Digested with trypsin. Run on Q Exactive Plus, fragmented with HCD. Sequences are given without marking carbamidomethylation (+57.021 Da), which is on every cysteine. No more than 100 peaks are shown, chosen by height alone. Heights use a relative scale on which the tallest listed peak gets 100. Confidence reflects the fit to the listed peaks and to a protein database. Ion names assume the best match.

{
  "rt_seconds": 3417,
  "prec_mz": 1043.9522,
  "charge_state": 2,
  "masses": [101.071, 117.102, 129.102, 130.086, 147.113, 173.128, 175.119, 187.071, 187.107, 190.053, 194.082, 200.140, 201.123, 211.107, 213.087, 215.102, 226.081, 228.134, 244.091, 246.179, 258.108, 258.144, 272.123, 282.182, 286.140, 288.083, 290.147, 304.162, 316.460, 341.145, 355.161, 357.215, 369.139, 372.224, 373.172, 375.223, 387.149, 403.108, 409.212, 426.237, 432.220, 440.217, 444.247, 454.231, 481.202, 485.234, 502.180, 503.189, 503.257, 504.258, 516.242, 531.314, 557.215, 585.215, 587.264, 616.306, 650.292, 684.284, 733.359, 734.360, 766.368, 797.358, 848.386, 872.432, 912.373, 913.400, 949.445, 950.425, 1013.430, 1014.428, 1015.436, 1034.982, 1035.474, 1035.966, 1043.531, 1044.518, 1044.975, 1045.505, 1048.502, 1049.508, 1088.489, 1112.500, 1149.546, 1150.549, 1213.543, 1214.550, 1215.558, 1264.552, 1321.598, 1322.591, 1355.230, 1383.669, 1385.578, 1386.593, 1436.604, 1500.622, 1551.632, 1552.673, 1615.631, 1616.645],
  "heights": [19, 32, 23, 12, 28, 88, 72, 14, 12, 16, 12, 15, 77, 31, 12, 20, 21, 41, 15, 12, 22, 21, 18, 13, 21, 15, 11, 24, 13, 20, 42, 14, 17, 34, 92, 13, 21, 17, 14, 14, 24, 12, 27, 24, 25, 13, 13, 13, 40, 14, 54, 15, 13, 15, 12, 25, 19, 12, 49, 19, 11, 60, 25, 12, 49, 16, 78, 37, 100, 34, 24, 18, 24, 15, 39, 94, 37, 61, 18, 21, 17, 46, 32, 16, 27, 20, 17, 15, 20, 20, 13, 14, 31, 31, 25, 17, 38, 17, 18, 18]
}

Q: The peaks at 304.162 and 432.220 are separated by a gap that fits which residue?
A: Delta = 128.058; match: glutamine (Q) (residue mass 128.059).

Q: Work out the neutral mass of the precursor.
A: The expression (m/z − 1.00728) × 2 evaluates to 2085.890 Da.

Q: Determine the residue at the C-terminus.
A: R = arginine.

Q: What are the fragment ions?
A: 175.12 = y1; 304.16 = y2; 432.22 = y3; 503.26 = y4; 650.29 = y5; 797.36 = y6; 912.37 = y7; 1013.43 = y8; 1112.50 = y9; 1213.54 = y10; 1385.58 = y12; 1500.62 = y13; 1615.63 = y14; 201.12 = b2; 258.14 = b3; 373.17 = b4; 587.26 = b6; 733.36 = y6-CH4SO; 848.39 = y7-CH4SO; 1048.50 = y9-CH4SO; 1149.55 = y10-CH4SO; 1321.60 = y12-CH4SO; 355.16 = b4-H2O; 454.23 = b5-H2O; 684.28 = b7-H2O; 173.13 = a2; 272.12 = int. GDV; 286.14 = int. LGD; 288.08 = int. DDG; 387.15 = int. GDVD; 403.11 = int. DDGD; 101.07 = immonium Q; 504.26 = y4+i; 734.36 = y6-CH4SO+i; 1014.43 = y8+i; 1015.44 = y8+2i; 1049.51 = y9-CH4SO+i; 1150.55 = y10-CH4SO+i; 1214.55 = y10+i; 1215.56 = y10+2i; 1322.59 = y12-CH4SO+i; 1386.59 = y12+i; 1616.65 = y14+i

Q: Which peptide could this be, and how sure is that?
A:
- SLGDVDDGDTVTDFM[Oxidation]AQER (near certain, 99%)

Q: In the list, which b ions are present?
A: b2, b3, b4 and b6.

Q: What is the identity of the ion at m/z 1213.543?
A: m/z 1213.543: y10, the last 10 residues (TVTDFMAQER), charge 1+.